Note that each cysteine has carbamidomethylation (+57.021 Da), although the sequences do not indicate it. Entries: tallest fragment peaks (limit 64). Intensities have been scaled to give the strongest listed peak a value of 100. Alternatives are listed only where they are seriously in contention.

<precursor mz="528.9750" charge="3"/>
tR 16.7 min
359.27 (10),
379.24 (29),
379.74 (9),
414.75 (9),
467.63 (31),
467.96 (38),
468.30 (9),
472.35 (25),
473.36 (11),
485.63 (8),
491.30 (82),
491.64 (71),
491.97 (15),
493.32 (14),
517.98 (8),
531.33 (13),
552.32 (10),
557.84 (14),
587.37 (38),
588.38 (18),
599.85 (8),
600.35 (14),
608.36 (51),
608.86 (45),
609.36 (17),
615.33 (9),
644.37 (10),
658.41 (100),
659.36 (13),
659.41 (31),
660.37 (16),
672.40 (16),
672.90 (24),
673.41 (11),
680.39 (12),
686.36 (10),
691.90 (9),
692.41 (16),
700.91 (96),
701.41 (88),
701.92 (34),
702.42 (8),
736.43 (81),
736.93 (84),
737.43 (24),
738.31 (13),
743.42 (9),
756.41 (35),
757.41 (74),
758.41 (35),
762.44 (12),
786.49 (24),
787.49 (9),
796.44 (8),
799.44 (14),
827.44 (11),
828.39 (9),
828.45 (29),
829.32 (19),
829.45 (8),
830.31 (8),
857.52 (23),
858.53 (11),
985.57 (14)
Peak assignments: 359.27 (y3), 467.96 (y13(3+)), 472.35 (y4), 491.64 (y14(3+)), 493.32 (y9(2+)), 587.37 (y5), 588.38 (y5+i), 600.35 (b6), 608.36 (y11(2+)), 658.41 (y6), 659.36 (y6+i), 672.40 (y12(2+)), 700.91 (y13(2+)), 736.43 (y14(2+)), 786.49 (y7), 787.49 (y7+i), 799.44 (b8), 857.52 (y8), 858.53 (y8+i), 985.57 (y9)
First choice: LAGKTEQAKADLARL (prob. 99%)
Modified residues: none
Backbone bonds with an ion: 11 of 14
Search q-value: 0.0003
Protein: 28 kDa heat- and acid-stable phosphoprotein (PDAP1, Q13442)
Taxon: Homo sapiens
Termini: one end was not made by the enzyme
Residues the ladder does not order: T5-E6, A13-L15

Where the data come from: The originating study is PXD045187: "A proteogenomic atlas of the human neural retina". Source organism: Homo sapiens. Recorded for this sample: material: neural retina; clinical group: healthy (no visual impairment). The protein sample was treated with chymotrypsin for digestion. Recorded on timsTOF Pro 2. Fragment m/z values are accurate only to about 0.5.